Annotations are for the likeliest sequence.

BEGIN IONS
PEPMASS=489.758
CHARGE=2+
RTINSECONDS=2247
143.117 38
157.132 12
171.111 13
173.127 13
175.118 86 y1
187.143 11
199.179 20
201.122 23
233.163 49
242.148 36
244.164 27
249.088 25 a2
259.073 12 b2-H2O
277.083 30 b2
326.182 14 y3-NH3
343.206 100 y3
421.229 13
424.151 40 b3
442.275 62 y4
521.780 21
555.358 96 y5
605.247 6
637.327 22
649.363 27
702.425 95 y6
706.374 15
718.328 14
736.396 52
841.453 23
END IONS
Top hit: M[Oxidation]EFLVPAR
Chance of being right: 0.99
Mods: oxidation on M1; Molecular formula: C44H71N11O12S; Calculated monoisotopic mass: 977.5004 Da; Bonds covered: 5 of 7; Precursor neutral mass: 977.501 Da; Order taken from the database: M1-E2, P6-A7

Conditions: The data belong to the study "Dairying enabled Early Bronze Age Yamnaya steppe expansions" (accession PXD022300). Cleaved with trypsin. Analysis was carried out on Q Exactive HF.